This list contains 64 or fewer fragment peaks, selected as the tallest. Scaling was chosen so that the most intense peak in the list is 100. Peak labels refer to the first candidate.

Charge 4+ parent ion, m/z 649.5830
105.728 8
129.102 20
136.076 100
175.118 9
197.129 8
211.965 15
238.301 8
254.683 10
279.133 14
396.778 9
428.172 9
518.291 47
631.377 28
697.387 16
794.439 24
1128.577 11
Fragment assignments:
y1 +R	175.118
y4 +TLE	518.291
y5 +L	631.377
b7	697.387
b8 +P	794.439
internal-PV	197.129
Imm-Y	136.076
Peptide call: DGKPVVTPSQDMVLGNYYLTLER
Confidence: 0.90
Mods: none | Calculated monoisotopic mass: 2594.3050 Da | Precursor mass error: -0.8 ppm | Cleavages seen: 5 of 22 | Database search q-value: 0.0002 | Source protein: DNA-directed RNA polymerase subunit beta' (rpoC, P37871) | Protein positions: 484-506 | Species: Bacillus subtilis

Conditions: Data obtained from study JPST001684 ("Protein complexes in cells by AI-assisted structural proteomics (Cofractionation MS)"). The sample analysed here came from Bacillus subtilis subsp. subtilis str. 168. Sample conditions: strain: 168. The peptides result from digestion with trypsin. The peptides were measured on Q Exactive.